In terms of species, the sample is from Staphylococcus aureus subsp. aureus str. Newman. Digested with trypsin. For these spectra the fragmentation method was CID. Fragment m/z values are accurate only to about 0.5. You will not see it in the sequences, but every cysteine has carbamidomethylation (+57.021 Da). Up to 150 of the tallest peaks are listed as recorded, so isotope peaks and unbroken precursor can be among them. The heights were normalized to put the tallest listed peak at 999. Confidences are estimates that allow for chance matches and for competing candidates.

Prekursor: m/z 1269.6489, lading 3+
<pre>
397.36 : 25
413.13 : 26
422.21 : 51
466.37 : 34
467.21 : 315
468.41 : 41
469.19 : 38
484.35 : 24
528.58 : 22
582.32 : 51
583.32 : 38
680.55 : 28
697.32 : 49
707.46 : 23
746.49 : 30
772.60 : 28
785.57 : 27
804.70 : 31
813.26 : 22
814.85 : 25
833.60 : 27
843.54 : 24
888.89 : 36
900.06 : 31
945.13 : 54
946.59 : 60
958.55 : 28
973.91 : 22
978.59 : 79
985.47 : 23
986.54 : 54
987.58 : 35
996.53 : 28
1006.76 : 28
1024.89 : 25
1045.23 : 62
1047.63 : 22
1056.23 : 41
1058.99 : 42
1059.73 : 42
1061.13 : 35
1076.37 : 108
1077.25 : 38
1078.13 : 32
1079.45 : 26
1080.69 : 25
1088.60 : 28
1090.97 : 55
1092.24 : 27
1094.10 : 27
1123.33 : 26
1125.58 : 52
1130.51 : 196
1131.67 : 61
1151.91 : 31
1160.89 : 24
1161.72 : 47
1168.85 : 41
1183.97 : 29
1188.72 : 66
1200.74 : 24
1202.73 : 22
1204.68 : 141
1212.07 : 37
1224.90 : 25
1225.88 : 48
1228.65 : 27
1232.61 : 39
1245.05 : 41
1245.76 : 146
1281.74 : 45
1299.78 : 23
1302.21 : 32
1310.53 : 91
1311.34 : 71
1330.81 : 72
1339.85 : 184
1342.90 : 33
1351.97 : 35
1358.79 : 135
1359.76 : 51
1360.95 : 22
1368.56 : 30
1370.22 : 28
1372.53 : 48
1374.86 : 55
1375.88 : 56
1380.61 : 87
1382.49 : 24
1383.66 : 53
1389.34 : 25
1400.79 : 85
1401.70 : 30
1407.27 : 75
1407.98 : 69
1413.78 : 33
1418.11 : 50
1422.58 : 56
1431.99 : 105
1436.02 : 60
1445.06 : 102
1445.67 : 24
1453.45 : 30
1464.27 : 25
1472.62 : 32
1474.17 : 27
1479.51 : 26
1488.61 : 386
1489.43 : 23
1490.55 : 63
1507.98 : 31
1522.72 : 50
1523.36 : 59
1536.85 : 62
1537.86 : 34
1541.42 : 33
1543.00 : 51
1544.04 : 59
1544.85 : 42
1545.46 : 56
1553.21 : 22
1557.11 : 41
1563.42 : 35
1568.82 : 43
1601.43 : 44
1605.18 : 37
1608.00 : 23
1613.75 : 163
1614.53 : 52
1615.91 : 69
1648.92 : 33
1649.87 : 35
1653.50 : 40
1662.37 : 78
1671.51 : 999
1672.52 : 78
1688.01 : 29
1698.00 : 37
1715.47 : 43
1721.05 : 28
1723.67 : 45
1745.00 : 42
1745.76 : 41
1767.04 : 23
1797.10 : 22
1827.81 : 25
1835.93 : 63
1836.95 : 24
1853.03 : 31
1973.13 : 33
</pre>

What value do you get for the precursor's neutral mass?
3805.925 Da; that is (m/z − 1.00728) times 3.

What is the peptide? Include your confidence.
1. LFTSESVTEGHPDK[Label:13C(6)15N(2)]IADQVSDAILDAILK[Label:13C(6)15N(2)]DDPNAR[Label:13C(6)15N(4)] (99%)

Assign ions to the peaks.
467.21 [y4] | 582.32 [y5] | 697.32 [y6] | 833.60 [y7] | 946.59 [y8] | 1059.73 [y9] | 1130.51 [y10] | 1245.76 [y11] | 1358.79 [y12] | 1543.00 [y14] | 1745.00 [y16] | 1310.53 [y24^2+] | 1188.72 [b11] | 1400.79 [b13] | 1536.85 [b14] | 1721.05 [b16] | 1835.93 [b17] | 1613.75 [b30^2+] | 1131.67 [y10 isotope] | 1359.76 [y12 isotope] | 1401.70 [b13 isotope] | 1537.86 [b14 isotope] | 1544.04 [y14 isotope] | 1836.95 [b17 isotope]

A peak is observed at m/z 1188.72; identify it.
What appears at m/z 1188.72 is b11, namely the first 11 residues (LFTSESVTEGH), charge 1+.

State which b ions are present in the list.
b11, b13, b14, b16, b17 and b30.